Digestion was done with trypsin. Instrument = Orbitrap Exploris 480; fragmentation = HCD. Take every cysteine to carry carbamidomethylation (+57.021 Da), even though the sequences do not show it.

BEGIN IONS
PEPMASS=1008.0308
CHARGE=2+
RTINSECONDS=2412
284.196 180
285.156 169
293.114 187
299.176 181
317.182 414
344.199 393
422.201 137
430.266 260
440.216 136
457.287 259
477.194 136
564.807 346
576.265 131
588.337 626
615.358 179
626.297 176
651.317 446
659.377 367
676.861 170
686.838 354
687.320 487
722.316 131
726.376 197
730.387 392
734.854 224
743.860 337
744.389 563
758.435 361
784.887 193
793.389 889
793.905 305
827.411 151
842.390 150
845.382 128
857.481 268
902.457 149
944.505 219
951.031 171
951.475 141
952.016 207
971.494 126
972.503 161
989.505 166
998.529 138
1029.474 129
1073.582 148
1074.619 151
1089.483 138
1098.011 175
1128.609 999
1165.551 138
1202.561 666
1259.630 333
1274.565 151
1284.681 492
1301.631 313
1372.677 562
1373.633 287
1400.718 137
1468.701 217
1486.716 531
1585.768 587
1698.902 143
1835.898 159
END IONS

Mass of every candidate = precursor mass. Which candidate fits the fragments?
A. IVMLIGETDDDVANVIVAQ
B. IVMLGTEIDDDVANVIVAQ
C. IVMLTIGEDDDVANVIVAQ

B, i.e. IVMLGTEIDDDVANVIVAQ.

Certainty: 0.90
Fragment matches:
int(IVA): 284.196
int(VAN): 285.156
y3: 317.182
b3: 344.199
y4: 430.266
b4: 457.287
b6: 615.358
b7-H2O: 726.376
b7: 744.389
b8: 857.481
b9: 972.503
b11: 1202.561
b12: 1301.631
b13: 1372.677
y13: 1400.718
b14-H2O: 1468.701
b14: 1486.716
b15: 1585.768